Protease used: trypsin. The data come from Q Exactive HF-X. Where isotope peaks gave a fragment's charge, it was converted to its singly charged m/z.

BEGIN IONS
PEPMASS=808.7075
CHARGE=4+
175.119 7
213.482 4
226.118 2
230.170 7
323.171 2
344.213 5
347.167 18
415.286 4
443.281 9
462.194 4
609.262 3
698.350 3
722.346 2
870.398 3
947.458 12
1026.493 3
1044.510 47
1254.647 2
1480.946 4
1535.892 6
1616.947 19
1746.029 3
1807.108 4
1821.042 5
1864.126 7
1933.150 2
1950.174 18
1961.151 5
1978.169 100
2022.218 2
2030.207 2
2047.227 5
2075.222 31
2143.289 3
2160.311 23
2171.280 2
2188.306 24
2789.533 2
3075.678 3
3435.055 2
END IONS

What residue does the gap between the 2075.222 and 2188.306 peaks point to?
The match is leucine or isoleucine (L/I): gap 113.084, residue mass 113.084.

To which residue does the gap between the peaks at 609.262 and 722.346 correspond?
gap=113.084; residue=leucine or isoleucine (L/I); residue mass=113.084

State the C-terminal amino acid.
Arginine, i.e. R.

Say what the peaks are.
mz,ion
175.119,y1
226.118,PQ internal
230.170,tag ion
323.171,PPQ internal
344.213,b1
347.167,y3
415.286,a2
443.281,b2
462.194,y4
609.262,y5
698.350,PPQIFN[Deamidated] internal
722.346,y6
947.458,y8
1026.493,y9-H2O
1044.510,y9
1254.647,y11
1480.946,b7
1807.108,b10
1864.126,b11
1950.174,a12
1961.151,b12-NH3
1978.169,b12
2047.227,a13
2075.222,b13
2160.311,a14
2171.280,b14-NH3
2188.306,b14
2789.533,y21

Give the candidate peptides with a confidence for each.
[TMT6plex]-NVPPEK[TMT6plex]K[TMT6plex]PTQGNPLPPQIFN[Deamidated]GDR
ID confidence: 0.99

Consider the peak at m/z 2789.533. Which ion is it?
m/z 2789.533: y21, the last 21 residues (PPEKKPTQGNPLPPQIFNGDR), charge 1+.

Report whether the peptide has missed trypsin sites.
Yes; the enzyme missed 1, after K6.

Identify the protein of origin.
SH3 domain-binding glutamic acid-rich-like protein 2 (SH3BGRL2, Q9UJC5), residues 52 to 74.